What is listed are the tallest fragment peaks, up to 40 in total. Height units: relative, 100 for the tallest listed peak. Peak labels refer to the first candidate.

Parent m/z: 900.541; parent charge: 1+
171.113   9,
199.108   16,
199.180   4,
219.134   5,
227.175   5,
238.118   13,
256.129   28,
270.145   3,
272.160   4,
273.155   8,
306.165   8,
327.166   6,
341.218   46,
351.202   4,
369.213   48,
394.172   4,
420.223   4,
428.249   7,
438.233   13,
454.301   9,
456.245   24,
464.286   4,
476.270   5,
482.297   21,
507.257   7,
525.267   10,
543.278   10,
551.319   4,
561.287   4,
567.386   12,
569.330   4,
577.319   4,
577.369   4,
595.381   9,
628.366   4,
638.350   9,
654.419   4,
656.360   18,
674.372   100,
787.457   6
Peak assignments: y2 +SL (219.134), y3 +S (306.165), y5 +GL (476.270), y6 +T (577.319), y7 +P (674.372), y8 +L (787.457), b2 +LL (227.175), b5 +PTG (482.297), b6 +L (595.381), y7-H2O (656.360), b5-H2O (464.286), b6-H2O (577.369), a2 (199.180), a5 (454.301), a6 (567.386), internal PTG-H2O (238.118), internal PTG (256.129), internal TGL (272.160), internal LPTG (369.213), internal PTGLS (456.245), internal PTGLSS (543.278)
Best match: LLPTGLSSL - firm
PTMs: none; Molecular formula: C41H73N9O13; Calculated monoisotopic mass: 899.5328 Da; Share of listed intensity explained: 67%; Organism: Homo sapiens

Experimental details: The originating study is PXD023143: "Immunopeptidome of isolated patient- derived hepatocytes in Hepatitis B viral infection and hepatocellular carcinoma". Taxonomy: Homo sapiens. Recorded for this sample: extract: HLA-I bound peptides (immunoprecipitation). The peptides were analyzed without enzymatic digestion. Measured on Orbitrap Fusion Lumos (HCD).